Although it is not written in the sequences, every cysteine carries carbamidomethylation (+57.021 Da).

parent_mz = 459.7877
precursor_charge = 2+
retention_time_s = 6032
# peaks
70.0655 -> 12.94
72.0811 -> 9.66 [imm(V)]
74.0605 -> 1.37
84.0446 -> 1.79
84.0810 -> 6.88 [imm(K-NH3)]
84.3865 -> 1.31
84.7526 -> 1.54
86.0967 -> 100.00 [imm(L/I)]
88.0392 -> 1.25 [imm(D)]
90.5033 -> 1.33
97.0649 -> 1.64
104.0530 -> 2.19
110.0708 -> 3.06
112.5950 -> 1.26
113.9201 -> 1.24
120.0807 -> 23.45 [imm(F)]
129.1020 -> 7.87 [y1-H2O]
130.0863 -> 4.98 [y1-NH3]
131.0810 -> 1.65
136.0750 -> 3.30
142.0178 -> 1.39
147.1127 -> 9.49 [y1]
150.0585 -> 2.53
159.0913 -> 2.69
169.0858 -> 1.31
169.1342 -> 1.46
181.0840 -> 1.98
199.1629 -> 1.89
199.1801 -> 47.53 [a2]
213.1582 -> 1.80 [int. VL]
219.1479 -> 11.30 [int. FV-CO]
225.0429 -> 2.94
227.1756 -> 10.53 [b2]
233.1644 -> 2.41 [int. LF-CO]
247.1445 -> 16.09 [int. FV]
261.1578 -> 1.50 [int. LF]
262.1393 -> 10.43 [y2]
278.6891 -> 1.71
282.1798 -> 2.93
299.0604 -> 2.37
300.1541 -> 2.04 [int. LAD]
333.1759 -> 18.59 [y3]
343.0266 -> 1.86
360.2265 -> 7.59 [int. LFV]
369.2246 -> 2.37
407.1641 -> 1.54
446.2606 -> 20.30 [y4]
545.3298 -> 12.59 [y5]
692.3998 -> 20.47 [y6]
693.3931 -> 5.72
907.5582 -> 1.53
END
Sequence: LLFVLADK
Certainty: confident, 99%
Alternatives: n/a
PTMs: none
Molecular formula: C45H75N9O11
Error: +2.4 ppm
Matched intensity: 83%
Bonds covered: 6 of 7
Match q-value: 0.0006
Species: Mytilus edulis
Precursor neutral mass: 917.561 Da

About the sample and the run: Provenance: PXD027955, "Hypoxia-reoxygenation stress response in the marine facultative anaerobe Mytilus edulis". This sample is of Mytilus edulis origin. Recorded for this sample: material: digestive gland mitochondria; extract: phosphoprotein enrichment; treatment: hypoxia-reoxygenation (10 min anoxia, 15 min reoxygenation). The digesting enzyme was trypsin. Measurements were performed with Q Exactive as the instrument.